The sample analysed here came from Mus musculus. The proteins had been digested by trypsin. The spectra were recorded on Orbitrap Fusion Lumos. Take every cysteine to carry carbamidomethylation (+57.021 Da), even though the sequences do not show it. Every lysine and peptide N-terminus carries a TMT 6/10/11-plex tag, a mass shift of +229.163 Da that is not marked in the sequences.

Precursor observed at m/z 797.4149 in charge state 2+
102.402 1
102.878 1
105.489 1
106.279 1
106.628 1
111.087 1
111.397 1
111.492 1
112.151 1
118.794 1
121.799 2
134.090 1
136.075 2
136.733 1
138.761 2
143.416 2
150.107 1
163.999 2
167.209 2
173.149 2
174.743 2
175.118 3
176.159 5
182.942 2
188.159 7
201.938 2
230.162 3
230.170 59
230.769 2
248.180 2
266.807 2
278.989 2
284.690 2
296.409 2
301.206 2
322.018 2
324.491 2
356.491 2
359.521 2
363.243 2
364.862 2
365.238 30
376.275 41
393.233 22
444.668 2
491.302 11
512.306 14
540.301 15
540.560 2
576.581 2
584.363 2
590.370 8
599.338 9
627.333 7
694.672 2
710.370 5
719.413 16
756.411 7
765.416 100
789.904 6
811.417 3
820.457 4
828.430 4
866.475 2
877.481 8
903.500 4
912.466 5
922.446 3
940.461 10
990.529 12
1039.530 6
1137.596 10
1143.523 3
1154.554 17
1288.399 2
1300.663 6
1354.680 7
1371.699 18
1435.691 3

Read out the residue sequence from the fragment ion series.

Taking the precursor at m/z 797.4149 with its charge of 2+, we get a neutral mass of 1592.815 Da.

y series, read from the C-terminus, beginning at water plus a proton (19.018):
y1 376.275: +357.257 = K(+229.16)
y2 491.302: +115.027 = D
y3 590.370: +99.068 = V
y4 719.413: +129.043 = E
y5 820.457: +101.044 = T
From the final y ion to the whole peptide (MH+): 773.37 = a gap, left open

Start at 1.007 (a proton) and follow the b series from the N-terminus:
b1 393.233: +392.226 = Y with the terminal +229.16
b2 540.301: +147.068 = F
b3 627.333: +87.032 = S

The complement of y 820.457 lies 147.04 from b 627.333: M(+15.99)

The peptide YFSM[+15.9949]TEVDK is the match, with a theoretical mass of 1592.816 Da.

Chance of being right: 0.99
Explained peaks: 136.075 -> imm(Y); 230.170 -> intact tag; 365.238 -> a1; 376.275 -> y1; 393.233 -> b1; 491.302 -> y2; 512.306 -> a2; 540.301 -> b2; 590.370 -> y3; 599.338 -> a3; 627.333 -> b3; 710.370 -> b4-CH4SO; 719.413 -> y4; 765.416 -> prec-CH4SO²⁺; 811.417 -> b5-CH4SO; 820.457 -> y5; 903.500 -> y6-CH4SO; 940.461 -> b6-CH4SO; 990.529 -> y7-CH4SO; 1039.530 -> b7-CH4SO; 1137.596 -> y8-CH4SO; 1154.554 -> b8-CH4SO